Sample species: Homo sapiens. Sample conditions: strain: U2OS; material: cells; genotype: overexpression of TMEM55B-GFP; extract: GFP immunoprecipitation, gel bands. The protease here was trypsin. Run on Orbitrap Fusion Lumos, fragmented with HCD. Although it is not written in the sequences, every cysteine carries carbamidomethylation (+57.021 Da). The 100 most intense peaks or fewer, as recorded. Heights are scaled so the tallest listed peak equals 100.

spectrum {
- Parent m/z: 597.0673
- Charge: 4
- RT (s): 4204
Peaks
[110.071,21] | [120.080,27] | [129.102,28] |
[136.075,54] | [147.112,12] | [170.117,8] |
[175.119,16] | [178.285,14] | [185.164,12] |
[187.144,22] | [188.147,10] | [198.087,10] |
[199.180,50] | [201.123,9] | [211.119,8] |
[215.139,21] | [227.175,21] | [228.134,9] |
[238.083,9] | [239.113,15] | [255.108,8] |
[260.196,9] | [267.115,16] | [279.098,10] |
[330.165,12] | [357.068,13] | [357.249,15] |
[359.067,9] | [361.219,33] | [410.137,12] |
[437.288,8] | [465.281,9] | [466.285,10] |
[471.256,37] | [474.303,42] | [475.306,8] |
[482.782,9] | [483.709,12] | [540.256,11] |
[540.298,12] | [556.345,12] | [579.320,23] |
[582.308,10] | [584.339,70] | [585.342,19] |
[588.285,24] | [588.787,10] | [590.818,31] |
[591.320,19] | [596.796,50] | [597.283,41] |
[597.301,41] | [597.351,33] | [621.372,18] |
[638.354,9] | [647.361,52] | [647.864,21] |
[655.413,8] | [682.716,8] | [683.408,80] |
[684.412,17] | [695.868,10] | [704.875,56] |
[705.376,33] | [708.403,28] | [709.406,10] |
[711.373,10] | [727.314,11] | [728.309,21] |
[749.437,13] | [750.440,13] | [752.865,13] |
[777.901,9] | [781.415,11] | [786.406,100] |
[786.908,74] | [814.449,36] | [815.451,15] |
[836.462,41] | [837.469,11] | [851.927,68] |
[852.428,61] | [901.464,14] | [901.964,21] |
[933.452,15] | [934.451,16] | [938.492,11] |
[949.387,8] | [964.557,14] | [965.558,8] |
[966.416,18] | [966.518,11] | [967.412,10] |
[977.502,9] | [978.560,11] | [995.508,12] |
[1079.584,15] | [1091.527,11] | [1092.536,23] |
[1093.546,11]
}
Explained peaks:
* 175.119 = y_1 +R
* 361.219 = y_3 +SV
* 474.303 = y_4 +L
* 621.372 = y_5 +F
* 708.403 = y_6 +S
* 836.462 = y_7 +Q
* 964.557 = y_8 +K
* 482.782 = y_8(2+)
* 1079.584 = y_9 +D
* 540.298 = y_9(2+)
* 590.818 = y_10(2+) +T
* 647.361 = y_11(2+) +L
* 704.875 = y_12(2+) +D
* 786.406 = y_13(2+) +Y
* 851.927 = y_14(2+) +M
* 901.464 = y_15(2+) +V
* 471.256 = b_5
* 584.339 = b_6 +I
* 683.408 = b_7 +V
* 814.449 = b_8 +M
* 1092.536 = b_10 +YD
* 582.308 = y_10-NH3(2+)
* 638.354 = y_11-H2O(2+)
* 695.868 = y_12-H2O(2+)
* 556.345 = a_6
* 655.413 = a_7
* 187.144 = int(LT-CO)
* 201.123 = int(LS)
* 215.139 = int(LT)
* 279.098 = int(YD)
* 330.165 = int(DLT)
* 410.137 = int(MYD)
* 120.080 = imm(F)
* 136.075 = imm(Y)
* 475.306 = y_4+i
* 585.342 = b_6+i
* 591.320 = y_10(2+)+i
* 647.864 = y_11(2+)+i
* 684.412 = b_7+i
* 705.376 = y_12(2+)+i
* 709.406 = y_6+i
* 786.908 = y_13(2+)+i
* 815.451 = b_8+i
* 837.469 = y_7+i
* 852.428 = y_14(2+)+i
* 901.964 = y_15(2+)+i
* 965.558 = y_8+i
* 1093.546 = b_10+i
Rank 1: KADGVIVMYDLTDKQSFLSVR (0.99)
Formula: C106H173N27O33S
Theoretical neutral mass: 2384.2410 Da
Backbone bonds with an ion: 15 of 20
From protein: EF-hand calcium-binding domain-containing protein 4B (CRACR2A, Q9BSW2)
Position in protein: 617-637
Observed mass: 2384.240 Da
Stretches of unproven order: K1-V5, S19-V20